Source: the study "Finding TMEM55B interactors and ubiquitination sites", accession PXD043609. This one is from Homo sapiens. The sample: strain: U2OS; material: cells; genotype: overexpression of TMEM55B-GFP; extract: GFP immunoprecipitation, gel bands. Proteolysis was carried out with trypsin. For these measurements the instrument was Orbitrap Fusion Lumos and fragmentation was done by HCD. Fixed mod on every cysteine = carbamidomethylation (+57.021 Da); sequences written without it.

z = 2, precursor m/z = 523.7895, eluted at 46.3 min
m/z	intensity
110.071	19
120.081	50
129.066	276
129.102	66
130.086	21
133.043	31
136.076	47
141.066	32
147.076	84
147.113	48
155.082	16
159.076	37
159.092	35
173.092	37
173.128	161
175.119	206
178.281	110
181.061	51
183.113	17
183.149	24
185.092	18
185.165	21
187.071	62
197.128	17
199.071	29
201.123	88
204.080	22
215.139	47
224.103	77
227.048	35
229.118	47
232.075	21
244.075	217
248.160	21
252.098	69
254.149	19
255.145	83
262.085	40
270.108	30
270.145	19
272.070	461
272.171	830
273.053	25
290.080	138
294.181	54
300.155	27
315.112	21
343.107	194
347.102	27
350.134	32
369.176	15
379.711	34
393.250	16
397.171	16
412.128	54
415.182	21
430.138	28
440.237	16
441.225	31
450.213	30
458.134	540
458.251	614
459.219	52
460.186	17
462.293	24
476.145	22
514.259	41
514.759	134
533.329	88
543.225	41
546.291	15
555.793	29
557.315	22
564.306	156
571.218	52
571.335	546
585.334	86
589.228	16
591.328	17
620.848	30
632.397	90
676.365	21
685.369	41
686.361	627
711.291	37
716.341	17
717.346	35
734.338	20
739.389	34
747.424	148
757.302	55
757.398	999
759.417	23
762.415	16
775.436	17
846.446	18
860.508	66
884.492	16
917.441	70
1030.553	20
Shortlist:
* ADLDVATITK (highly likely, 90%)
Mods: none; Calculated mass: 1045.5655 Da; Share of listed intensity explained: 8%; Bonds covered: 7 of 9; Protein's organism: Homo sapiens; Precursor neutral mass: 1045.564 Da; Termini: one end was not made by the enzyme; Order not fixed by the main ion series: A1-D2, T7-I8
Peak assignments: 129.102 y1-H2O, 130.086 y1-NH3, 147.113 y1, 159.076 a2, 187.071 b2, 248.160 y2, 300.155 b3, 397.171 b4-H2O, 415.182 b4, 462.293 y4, 533.329 y5, 632.397 y6, 747.424 y7, 860.508 y8